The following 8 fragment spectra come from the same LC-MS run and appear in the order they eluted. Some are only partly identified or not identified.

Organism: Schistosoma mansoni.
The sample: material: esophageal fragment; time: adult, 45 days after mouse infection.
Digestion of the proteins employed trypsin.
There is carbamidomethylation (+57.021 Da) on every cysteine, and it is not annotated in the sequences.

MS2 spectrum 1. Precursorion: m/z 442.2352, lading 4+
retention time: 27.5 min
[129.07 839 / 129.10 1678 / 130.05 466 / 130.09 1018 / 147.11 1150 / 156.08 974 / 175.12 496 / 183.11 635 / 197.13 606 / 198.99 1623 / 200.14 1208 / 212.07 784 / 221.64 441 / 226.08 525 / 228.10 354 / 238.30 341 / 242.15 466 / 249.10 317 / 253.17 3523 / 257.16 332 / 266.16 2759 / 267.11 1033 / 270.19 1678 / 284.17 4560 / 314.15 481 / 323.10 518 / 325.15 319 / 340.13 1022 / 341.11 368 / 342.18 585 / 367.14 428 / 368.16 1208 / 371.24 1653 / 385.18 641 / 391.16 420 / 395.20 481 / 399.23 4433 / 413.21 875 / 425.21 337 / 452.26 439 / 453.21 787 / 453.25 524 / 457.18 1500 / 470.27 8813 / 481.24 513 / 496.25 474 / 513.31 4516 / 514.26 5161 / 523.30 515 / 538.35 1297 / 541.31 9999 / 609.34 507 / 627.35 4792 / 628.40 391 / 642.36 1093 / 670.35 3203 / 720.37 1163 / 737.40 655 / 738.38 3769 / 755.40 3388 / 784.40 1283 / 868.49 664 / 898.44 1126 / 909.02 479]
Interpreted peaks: [(129.10, "y1-H2O"), (130.09, "y1-NH3"), (147.11, "y1"), (242.15, "int. LQ"), (249.10, "int. EH-H2O"), (253.17, "b2-NH3"), (266.16, "y2-H2O"), (267.11, "int. EH"), (270.19, "b2"), (284.17, "y2"), (342.18, "int. NNL"), (368.16, "int. TEH"), (371.24, "a3"), (395.20, "y3-H2O"), (399.23, "b3"), (413.21, "y3"), (452.26, "b4-H2O"), (453.25, "b4-NH3"), (470.27, "b4"), (481.24, "int. ITEH"), (496.25, "y4-H2O"), (513.31, "a5"), (514.26, "y4"), (523.30, "b5-H2O"), (541.31, "b5"), (609.34, "y5-H2O"), (627.35, "y5"), (642.36, "a6"), (670.35, "b6"), (737.40, "y6-H2O"), (738.38, "y6-NH3"), (755.40, "y6"), (784.40, "b7"), (868.49, "y7"), (898.44, "b8")]
Matches:
- LREAAENNLQITEHK - 99%
Measured neutral mass: 1764.912 Da | Residues the ladder does not order: L1-R2

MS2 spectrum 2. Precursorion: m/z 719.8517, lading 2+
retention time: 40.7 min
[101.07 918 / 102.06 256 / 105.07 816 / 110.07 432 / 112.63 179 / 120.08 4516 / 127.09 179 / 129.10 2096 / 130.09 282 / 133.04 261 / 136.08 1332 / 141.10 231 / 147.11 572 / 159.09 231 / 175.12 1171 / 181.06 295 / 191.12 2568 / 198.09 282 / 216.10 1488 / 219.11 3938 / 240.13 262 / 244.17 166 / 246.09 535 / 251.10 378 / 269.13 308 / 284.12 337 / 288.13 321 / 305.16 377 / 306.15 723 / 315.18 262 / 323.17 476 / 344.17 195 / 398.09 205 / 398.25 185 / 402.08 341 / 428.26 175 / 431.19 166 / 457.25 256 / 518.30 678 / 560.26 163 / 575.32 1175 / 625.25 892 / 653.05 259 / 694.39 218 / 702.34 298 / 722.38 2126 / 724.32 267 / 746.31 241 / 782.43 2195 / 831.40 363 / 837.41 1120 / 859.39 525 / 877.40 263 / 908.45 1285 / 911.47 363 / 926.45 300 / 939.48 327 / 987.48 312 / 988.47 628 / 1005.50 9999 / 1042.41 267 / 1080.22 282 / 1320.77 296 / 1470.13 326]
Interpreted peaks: [(101.07, "immonium Q"), (120.08, "immonium F"), (129.10, "y1-H2O"), (130.09, "y1-NH3"), (147.11, "y1"), (191.12, "a2"), (198.09, "int. SQ-H2O"), (216.10, "int. SQ"), (219.11, "b2"), (284.12, "int. PAD"), (288.13, "b3-H2O"), (306.15, "b3"), (431.19, "int. PADF"), (518.30, "y5"), (575.32, "y6"), (722.38, "y7"), (837.41, "y8"), (908.45, "y9"), (987.48, "y10-H2O"), (988.47, "y10-NH3"), (1005.50, "y10")]
Matches:
- FASQPADFGGSNLK - 99%
Organism: Schistosoma mansoni | Measured neutral mass: 1437.689 Da | Residues the ladder does not order: F1-A2, G10-L13

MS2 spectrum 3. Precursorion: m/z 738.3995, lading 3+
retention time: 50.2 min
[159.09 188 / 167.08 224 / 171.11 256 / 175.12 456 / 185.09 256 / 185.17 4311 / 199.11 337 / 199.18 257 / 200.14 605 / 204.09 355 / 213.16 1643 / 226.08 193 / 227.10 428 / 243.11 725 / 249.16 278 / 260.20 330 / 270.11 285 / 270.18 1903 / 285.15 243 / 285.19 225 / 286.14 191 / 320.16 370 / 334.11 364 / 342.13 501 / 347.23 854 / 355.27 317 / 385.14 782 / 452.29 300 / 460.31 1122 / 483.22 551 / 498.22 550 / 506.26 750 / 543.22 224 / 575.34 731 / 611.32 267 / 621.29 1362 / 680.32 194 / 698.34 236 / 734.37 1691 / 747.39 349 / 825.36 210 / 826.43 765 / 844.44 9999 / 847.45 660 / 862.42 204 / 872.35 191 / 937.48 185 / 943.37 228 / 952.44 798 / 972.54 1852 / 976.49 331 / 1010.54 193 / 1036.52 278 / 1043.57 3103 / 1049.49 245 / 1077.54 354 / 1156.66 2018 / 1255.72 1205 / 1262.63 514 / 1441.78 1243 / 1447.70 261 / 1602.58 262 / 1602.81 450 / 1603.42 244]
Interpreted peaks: [(171.11, "int. GL"), (185.17, "a2"), (200.14, "int. AK"), (213.16, "b2"), (243.11, "int. NQ"), (260.20, "y2"), (270.11, "int. PGD"), (270.18, "b3"), (285.15, "int. GLN"), (286.14, "int. GEV"), (334.11, "int. M(ox)GE"), (347.23, "y3"), (385.14, "int. PGDD"), (460.31, "y4"), (498.22, "int. PGDDI"), (575.34, "y5"), (747.39, "y7"), (826.43, "y8-H2O"), (844.44, "y8"), (972.54, "y9"), (1043.57, "y10"), (1156.66, "y11"), (1255.72, "y12"), (1441.78, "y14")]
Matches:
- IVGLNQM(ox)GEVIAKPGDDISLK - 99%
Measured neutral mass: 2212.177 Da | Residues the ladder does not order: I1-V2, L4-M7, G8-E9, G15-D16, L20-K21

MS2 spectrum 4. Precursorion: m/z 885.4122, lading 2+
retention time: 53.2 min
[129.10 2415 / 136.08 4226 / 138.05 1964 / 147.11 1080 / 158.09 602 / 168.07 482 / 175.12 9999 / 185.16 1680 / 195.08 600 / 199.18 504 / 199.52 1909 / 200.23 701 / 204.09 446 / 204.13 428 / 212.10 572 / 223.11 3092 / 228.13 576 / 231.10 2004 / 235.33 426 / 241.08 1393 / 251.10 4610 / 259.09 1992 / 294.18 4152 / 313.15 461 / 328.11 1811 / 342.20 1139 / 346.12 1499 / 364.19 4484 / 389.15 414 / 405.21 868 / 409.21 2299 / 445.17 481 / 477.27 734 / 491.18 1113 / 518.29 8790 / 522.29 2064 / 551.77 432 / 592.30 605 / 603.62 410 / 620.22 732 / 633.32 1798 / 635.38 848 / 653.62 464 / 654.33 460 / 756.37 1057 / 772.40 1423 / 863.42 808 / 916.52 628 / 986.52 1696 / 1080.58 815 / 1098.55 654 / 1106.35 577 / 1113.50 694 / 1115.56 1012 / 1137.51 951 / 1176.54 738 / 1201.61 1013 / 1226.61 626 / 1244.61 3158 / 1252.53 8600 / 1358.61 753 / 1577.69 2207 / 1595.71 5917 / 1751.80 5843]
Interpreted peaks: [(136.08, "immonium Y"), (158.09, "y1-NH3"), (175.12, "y1"), (223.11, "int. SY-CO"), (231.10, "a2"), (241.08, "b2-H2O"), (251.10, "int. SY"), (259.09, "b2"), (328.11, "b3-H2O"), (346.12, "b3"), (405.21, "y3"), (491.18, "b4-H2O"), (518.29, "y4"), (620.22, "b5-H2O"), (633.32, "y5"), (756.37, "y12++"), (772.40, "y6-NH3"), (986.52, "y8-NH3"), (1115.56, "y9-NH3"), (1137.51, "b9"), (1244.61, "y10-NH3"), (1252.53, "b10"), (1577.69, "b13-H2O"), (1595.71, "b13")]
Matches:
- EESYEETIRDLTER - 90%
Measured neutral mass: 1768.810 Da | Residues the ladder does not order: Y4-R9, T12-E13

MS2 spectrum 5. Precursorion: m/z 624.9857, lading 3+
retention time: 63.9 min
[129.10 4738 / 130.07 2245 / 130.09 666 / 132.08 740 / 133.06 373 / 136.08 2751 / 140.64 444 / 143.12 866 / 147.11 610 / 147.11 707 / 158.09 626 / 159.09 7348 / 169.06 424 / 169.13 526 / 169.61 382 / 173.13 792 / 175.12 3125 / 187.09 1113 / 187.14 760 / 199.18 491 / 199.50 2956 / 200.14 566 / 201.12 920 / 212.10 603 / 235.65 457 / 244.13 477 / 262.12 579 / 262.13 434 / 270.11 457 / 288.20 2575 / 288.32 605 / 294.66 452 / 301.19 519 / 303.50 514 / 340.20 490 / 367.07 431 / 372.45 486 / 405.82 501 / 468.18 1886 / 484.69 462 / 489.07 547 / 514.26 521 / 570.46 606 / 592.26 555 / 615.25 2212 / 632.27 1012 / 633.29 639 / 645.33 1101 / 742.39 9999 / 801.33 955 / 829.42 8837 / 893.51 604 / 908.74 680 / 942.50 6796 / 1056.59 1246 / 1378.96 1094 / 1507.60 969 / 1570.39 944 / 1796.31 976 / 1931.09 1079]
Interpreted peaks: [(158.09, "a2"), (159.09, "immonium W"), (169.06, "b2-NH3"), (173.13, "int. LS-CO"), (175.12, "y1"), (201.12, "int. LS"), (212.10, "int. PN"), (288.20, "y2"), (468.18, "b5-NH3"), (514.26, "y4-NH3"), (615.25, "b6-NH3"), (632.27, "b6"), (645.33, "y5"), (742.39, "y6"), (801.33, "b7-NH3"), (829.42, "y7"), (942.50, "y8")]
Matches:
- QGGNQFWLLSPNNEIR - 90%
Organism: Schistosoma mansoni | Measured neutral mass: 1871.935 Da | Residues the ladder does not order: Q1-F6, W7-L8, N12-E14

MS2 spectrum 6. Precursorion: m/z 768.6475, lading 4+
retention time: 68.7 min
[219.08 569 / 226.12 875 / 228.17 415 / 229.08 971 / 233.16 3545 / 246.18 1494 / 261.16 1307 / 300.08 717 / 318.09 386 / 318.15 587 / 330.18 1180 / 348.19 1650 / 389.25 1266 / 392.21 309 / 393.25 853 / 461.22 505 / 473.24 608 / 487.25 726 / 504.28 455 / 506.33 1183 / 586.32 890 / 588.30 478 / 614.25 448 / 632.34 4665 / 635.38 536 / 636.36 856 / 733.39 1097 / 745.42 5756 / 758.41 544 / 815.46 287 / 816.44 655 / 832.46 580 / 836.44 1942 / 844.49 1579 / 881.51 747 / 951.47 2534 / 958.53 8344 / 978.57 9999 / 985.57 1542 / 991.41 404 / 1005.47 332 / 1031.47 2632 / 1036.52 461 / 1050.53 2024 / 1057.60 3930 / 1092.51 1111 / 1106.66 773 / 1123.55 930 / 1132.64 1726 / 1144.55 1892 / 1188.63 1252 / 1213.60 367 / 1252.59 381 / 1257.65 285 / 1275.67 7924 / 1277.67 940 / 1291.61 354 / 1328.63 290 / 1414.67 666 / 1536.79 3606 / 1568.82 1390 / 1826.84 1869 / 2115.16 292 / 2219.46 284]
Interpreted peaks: [(228.17, "b2"), (636.36, "y4"), (815.46, "b7"), (836.44, "y6"), (951.47, "y7"), (985.57, "b9"), (1050.53, "y8"), (1132.64, "b10"), (1213.60, "y9"), (1414.67, "y11"), (1826.84, "y16")]
Matches:
- VKPIYVDVAFLPGSGNSNYVDAEWFKR - 90%
Measured neutral mass: 3070.561 Da | Residues the ladder does not order: V1-K2, P3-D7, V8-A9, P12-N16, S17-N18, A22-E23, W24-R27
Likely co-fragmented peptide: FISMVNVLGADTLR, charge 2, m/z 768.42; its peaks: b2 261.16, b3 348.19, y3 389.25, y4 504.28, y6 632.34, y7 745.42, y8 844.49, y9 958.53, y10 1057.60, y11 1188.63, y12 1275.67

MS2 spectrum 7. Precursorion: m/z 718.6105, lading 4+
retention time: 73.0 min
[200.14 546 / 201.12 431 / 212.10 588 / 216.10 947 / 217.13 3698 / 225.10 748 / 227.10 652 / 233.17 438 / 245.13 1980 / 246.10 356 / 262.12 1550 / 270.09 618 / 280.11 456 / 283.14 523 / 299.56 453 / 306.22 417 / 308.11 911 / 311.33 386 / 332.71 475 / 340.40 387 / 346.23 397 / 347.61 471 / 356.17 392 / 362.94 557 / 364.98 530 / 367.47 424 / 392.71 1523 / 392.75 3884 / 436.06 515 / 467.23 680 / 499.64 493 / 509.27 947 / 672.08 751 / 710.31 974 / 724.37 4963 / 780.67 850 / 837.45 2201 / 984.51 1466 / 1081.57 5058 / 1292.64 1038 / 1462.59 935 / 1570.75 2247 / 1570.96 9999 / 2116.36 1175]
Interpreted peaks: [(225.10, "b2"), (467.23, "b4"), (509.27, "y4"), (710.31, "b6"), (724.37, "y6"), (837.45, "y7"), (984.51, "y8"), (1081.57, "y9")]
Matches:
- HSLENEKLFCFNLSAPFLSQFNTK - 90%
Organism: Schistosoma mansoni | Measured neutral mass: 2870.413 Da | Residues the ladder does not order: H1-S2, L3-E4, N5-E6, K7-A15, S19-Q20, F21-K24

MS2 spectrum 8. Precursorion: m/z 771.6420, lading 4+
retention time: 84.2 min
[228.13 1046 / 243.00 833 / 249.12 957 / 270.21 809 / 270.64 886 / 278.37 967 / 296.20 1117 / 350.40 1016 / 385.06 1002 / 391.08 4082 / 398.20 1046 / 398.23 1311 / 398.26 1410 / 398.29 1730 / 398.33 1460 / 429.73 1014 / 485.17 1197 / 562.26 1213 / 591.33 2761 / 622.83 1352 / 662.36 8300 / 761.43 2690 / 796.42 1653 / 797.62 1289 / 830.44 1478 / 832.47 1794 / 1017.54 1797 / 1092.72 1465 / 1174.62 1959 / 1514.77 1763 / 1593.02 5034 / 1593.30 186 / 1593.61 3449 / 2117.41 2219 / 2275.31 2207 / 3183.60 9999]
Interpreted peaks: [(591.33, "y5"), (662.36, "y6"), (761.43, "y7"), (832.47, "y8"), (1017.54, "y10")]
Matches:
- ANTMTAPFKQMENIQTFLNAAVAYGVPR - 60%
Measured neutral mass: 3082.539 Da